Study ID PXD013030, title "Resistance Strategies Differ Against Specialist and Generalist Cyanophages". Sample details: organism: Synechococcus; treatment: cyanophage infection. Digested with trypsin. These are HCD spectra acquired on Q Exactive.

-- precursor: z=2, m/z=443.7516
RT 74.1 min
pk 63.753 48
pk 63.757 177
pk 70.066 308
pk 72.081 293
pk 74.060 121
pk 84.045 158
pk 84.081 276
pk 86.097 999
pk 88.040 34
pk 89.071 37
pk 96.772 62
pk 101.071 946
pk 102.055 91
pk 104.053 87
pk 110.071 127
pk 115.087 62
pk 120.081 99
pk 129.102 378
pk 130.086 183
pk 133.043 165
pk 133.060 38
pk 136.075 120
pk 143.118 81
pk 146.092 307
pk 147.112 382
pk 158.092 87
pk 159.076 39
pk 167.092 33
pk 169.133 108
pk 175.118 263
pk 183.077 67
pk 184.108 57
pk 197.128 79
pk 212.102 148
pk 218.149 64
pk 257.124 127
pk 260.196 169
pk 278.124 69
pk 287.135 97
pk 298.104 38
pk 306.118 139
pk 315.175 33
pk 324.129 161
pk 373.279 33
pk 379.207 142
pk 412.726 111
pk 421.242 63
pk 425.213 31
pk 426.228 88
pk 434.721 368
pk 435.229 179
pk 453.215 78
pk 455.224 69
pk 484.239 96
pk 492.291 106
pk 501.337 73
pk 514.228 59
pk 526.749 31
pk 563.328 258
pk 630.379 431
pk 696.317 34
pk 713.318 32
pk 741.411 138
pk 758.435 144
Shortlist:
1. (cam)-AQEQLLK (90%)
PTMs: carbamidomethylation on the N-terminus; Chemical formula: C38H67N11O13; Precursor error: -3.8 ppm; Measured neutral mass: 885.489 Da; Order not shown by the fragments: none
Assignments: 147.112 y1, 260.196 y2, 373.279 y3, 501.337 y4, 630.379 y5, 758.435 y6, 257.124 b2, 514.228 b4, 129.102 y1-H2O, 130.086 y1-NH3, 741.411 y6-NH3, 101.071 a1, 84.045 Imm-E-H2O, 84.081 Imm-K-NH3, 86.097 Imm-L/I, 102.055 Imm-E